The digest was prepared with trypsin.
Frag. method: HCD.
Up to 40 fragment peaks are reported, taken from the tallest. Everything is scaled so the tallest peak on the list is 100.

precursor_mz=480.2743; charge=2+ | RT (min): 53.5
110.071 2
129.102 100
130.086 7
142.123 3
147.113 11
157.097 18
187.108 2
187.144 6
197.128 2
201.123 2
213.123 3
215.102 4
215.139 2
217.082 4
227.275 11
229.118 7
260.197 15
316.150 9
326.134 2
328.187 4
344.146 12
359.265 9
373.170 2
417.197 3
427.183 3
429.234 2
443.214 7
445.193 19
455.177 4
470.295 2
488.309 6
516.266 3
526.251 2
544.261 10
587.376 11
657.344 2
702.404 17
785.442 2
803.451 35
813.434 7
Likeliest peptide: [+43.0058]-ITDVEVLK - highly likely, 85%
Chemical formula: C42H74N10O15; Mass error: +0.6 ppm; Matched intensity: 85%; Bonds covered: 7 of 7; Stretches of unproven order: none
What each peak is: 147.113 = y_1+, 260.197 = y_2+, 359.265 = y_3+, 488.309 = y_4+, 587.376 = y_5+, 702.404 = y_6+, 803.451 = y_7+, 157.097 = b_1+, 373.170 = b_3+, 813.434 = b_7+, 130.086 = y_1-NH3+, 470.295 = y_4-H2O+, 785.442 = y_7-H2O+, 129.102 = a_1+, 187.108 = DV-CO internal, 201.123 = VE-CO internal, 215.102 = DV internal, 217.082 = TD internal, 229.118 = VE internal, 316.150 = TDV internal, 326.134 = DVE-H2O internal, 328.187 = VEV internal, 344.146 = DVE internal, 443.214 = DVEV internal, 445.193 = TDVE internal